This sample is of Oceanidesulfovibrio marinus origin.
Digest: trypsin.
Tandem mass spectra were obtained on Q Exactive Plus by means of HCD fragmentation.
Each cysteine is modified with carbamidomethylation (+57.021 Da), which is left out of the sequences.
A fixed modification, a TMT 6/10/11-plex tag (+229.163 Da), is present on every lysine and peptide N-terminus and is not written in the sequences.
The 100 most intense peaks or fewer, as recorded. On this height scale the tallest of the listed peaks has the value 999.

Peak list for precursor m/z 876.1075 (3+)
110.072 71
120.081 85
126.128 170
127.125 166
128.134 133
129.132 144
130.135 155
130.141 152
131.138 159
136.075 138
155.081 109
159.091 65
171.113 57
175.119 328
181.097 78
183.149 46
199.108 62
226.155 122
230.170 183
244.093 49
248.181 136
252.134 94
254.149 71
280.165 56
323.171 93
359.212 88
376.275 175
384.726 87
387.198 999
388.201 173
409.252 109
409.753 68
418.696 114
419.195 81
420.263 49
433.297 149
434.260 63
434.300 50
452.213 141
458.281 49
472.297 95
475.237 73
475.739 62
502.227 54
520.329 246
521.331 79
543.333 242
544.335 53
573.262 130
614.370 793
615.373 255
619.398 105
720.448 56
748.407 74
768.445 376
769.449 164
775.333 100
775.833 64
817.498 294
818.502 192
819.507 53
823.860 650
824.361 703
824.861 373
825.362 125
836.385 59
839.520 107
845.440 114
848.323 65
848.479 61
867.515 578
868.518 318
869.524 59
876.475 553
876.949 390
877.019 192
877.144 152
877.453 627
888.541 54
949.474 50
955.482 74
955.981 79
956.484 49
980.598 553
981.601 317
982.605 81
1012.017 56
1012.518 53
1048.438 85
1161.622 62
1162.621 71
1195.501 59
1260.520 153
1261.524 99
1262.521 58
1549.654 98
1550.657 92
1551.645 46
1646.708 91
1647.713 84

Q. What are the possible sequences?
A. ELAAPGVLPPGAEFTVCDADPDR
Assignment confidence: 0.99

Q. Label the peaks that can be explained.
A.
| m/z | ion |
|---|---|
| 120.081 | F immonium |
| 126.128 | reporter |
| 127.125 | reporter |
| 128.134 | reporter |
| 129.132 | reporter |
| 130.135 | reporter |
| 130.141 | reporter |
| 131.138 | reporter |
| 155.081 | internal PG |
| 175.119 | y1 |
| 230.170 | intact tag |
| 252.134 | internal PPG |
| 254.149 | internal PGV |
| 323.171 | internal PPGA |
| 359.212 | b1 |
| 387.198 | y3 |
| 388.201 | y3 isotope |
| 452.213 | internal PPGAE |
| 472.297 | b2 |
| 502.227 | y4 |
| 543.333 | b3 |
| 544.335 | b3 isotope |
| 573.262 | y5 |
| 614.370 | b4 |
| 615.373 | b4 isotope |
| 768.445 | b6 |
| 769.449 | b6 isotope |
| 775.333 | y14++ |
| 775.833 | y14++ isotope |
| 823.860 | y15++ |
| 824.361 | y15++ isotope |
| 824.861 | y15++ 2nd isotope |
| 825.362 | y15++ 3rd isotope |
| 839.520 | a7 |
| 848.323 | y7 |
| 867.515 | b7 |
| 868.518 | b7 isotope |
| 869.524 | b7 2nd isotope |
| 980.598 | b8 |
| 981.601 | b8 isotope |
| 982.605 | b8 2nd isotope |
| 1048.438 | y9 |
| 1195.501 | y10 |
| 1549.654 | y14 |
| 1550.657 | y14 isotope |
| 1646.708 | y15 |
| 1647.713 | y15 isotope |
Another precursor seems to contribute: ADCIM[Oxidation]ILVPDQHQAAIYNEAIAPTVSGK/4 at m/z 875.72, with y1 376.275, y2 433.297, y3 520.329, y4 619.398, y5 720.448, y6 817.498, b5 836.385, b6 949.474, b8 1161.622